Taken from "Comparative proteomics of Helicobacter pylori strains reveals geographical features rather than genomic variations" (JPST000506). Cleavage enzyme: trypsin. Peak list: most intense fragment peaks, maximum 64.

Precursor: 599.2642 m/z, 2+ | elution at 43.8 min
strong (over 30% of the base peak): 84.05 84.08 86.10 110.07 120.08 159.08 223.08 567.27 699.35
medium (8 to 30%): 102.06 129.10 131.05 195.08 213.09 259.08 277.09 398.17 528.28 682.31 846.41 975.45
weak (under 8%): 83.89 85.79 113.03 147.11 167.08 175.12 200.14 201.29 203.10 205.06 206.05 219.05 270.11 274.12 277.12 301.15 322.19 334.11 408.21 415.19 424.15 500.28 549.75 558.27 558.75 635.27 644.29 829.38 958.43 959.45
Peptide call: KGDNLGNFEM[+15.9949]G
Chance of being right: 0.99
Formula: C49H76N14O19S
Calculated monoisotopic mass: 1196.5132 Da
Matched intensity: 72%
Bonds covered: 6 of 10
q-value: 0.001
Protein's organism: Helicobacter pylori
Residues whose order the peaks leave open: K1-D3, G6-N7, M10-G11
Fragment assignments: 84.05 (E-H2O immonium), 84.08 (K-NH3 immonium), 86.10 (L/I immonium), 102.06 (E immonium), 120.08 (F immonium), 159.08 (y2-CH4SO), 205.06 (y2-H2O), 223.08 (y2), 259.08 (int. EM[+15.9949]-H2O), 277.09 (int. EM[+15.9949]), 301.15 (b3), 334.11 (y3-H2O), 398.17 (b4-NH3), 415.19 (b4), 500.28 (a5), 528.28 (b5), 567.27 (precursor-CH4SO++), 682.31 (b7-NH3), 699.35 (b7), 829.38 (b8-NH3), 846.41 (b8), 958.43 (b9-NH3), 975.45 (b9)